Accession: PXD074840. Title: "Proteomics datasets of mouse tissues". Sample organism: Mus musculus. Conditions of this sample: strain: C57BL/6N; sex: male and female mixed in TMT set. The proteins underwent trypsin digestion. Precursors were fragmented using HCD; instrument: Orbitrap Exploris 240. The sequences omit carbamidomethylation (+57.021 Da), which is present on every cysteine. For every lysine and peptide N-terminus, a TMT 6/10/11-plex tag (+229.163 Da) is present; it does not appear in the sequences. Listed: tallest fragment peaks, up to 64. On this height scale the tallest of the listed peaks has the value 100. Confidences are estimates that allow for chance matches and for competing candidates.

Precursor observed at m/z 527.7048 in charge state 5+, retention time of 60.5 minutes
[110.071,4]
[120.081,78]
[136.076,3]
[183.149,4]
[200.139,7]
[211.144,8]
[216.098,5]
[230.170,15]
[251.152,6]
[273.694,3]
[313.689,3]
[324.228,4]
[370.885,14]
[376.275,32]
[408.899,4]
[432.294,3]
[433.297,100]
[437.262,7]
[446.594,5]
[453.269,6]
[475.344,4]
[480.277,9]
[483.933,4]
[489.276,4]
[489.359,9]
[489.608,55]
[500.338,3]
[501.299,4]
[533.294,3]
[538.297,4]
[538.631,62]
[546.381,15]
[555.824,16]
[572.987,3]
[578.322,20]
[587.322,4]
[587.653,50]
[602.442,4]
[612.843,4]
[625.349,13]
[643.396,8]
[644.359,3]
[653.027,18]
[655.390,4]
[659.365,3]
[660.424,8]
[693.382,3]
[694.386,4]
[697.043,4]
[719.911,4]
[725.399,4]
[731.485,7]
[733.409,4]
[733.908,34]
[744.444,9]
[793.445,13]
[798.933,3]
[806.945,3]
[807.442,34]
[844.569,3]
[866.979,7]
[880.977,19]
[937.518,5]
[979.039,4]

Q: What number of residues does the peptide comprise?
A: 16 residues in total.

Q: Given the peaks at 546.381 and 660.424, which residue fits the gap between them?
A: It works out to 114.043, which fits asparagine (N) (residue mass 114.043).

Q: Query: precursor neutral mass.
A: 2633.488 Da, from (m/z − 1.00728) × 5.

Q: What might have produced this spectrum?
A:
1. RDHKDNLEFFLTNLGK: 99%

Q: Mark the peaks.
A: 110.071 = H immonium; 120.081 = F immonium; 216.098 = int. TN; 230.170 = intact tag; 251.152 = b2(2+); 273.694 = y3(2+); 370.885 = b5(3+); 376.275 = y1; 408.899 = b6(3+); 433.297 = y2; 446.594 = b7(3+); 489.608 = b8(3+); 501.299 = b2; 538.631 = b9(3+); 546.381 = y3; 555.824 = b5(2+); 587.653 = b10(3+); 612.843 = b6(2+); 625.349 = b11(3+); 643.396 = y4-NH3; 660.424 = y4; 697.043 = b13(3+); 725.399 = b8-NH3(2+); 733.908 = b8(2+); 744.444 = y5-NH3; 798.933 = b9-NH3(2+); 807.442 = b9(2+); 880.977 = b10(2+); 937.518 = b11(2+); 979.039 = b12-H2O(2+)